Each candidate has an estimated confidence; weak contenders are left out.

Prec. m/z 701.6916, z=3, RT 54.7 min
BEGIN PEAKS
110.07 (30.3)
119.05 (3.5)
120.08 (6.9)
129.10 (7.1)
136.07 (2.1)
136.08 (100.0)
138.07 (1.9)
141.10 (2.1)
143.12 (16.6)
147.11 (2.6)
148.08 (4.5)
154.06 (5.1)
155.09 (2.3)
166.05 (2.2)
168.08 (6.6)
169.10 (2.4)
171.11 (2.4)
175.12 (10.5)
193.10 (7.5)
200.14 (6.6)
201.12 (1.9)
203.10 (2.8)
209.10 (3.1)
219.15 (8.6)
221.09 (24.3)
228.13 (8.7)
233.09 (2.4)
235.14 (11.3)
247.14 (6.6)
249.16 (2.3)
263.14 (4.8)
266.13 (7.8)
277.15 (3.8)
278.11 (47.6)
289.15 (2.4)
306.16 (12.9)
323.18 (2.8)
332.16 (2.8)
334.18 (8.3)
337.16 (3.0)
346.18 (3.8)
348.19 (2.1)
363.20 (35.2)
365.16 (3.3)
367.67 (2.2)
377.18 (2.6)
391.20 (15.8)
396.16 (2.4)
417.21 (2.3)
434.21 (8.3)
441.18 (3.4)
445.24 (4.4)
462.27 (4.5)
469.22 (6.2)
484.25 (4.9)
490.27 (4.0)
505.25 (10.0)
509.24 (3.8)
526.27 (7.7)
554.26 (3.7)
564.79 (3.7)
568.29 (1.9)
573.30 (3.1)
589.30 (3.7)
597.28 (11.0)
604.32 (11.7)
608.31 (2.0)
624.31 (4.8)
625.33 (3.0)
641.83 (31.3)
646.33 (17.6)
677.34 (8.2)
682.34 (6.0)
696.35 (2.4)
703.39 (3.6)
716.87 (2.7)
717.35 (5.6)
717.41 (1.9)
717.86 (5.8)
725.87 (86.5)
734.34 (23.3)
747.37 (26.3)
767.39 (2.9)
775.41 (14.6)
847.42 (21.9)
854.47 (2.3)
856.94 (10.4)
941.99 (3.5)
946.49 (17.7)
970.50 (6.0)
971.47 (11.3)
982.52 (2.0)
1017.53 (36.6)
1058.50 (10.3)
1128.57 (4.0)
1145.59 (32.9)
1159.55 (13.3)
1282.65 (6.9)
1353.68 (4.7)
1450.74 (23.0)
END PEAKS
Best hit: YGGIYVPAHQAVIHQYMR [firm, 99%]
Molecular formula: C97H143N27O24S | Monoisotopic mass: 2102.0520 Da | Matched intensity: 75% | Backbone bonds with an ion: 17 of 17 | Precursor neutral mass: 2102.053 Da | Order taken from the database: none
Annotation:
y1: 175.12
y2: 306.16
y3: 469.22
y4: 597.28
y5: 734.34
y5++: 367.67
y6: 847.42
y7: 946.49
y8: 1017.53
y9: 1145.59
y9++: 573.30
y10: 1282.65
y10++: 641.83
y11: 1353.68
y11++: 677.34
y12: 1450.74
y12++: 725.87
y13++: 775.41
y14++: 856.94
y16++: 941.99
y17++: 970.50
b2: 221.09
b3: 278.11
b4: 391.20
b5: 554.26
y9-NH3: 1128.57
y9-NH3++: 564.79
a2: 193.10
a4: 363.20
a5: 526.27
int. PA-CO: 141.10
int. GI-CO: 143.12
int. PA: 169.10
int. GI: 171.11
int. AH: 209.10
int. GGI: 228.13
int. YV-CO: 235.14
int. IY-CO: 249.16
int. YV: 263.14
int. HQ: 266.13
int. IY: 277.15
int. GIY: 334.18
int. AHQ: 337.16
int. PAHQ: 434.21
int. PAHQA: 505.25
int. PAHQAV: 604.32
immonium H: 110.07
immonium Y: 136.08

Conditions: Proteins were cut into peptides with trypsin. The mass spectrometer used was Orbitrap Exploris 480, with HCD as the fragmentation method.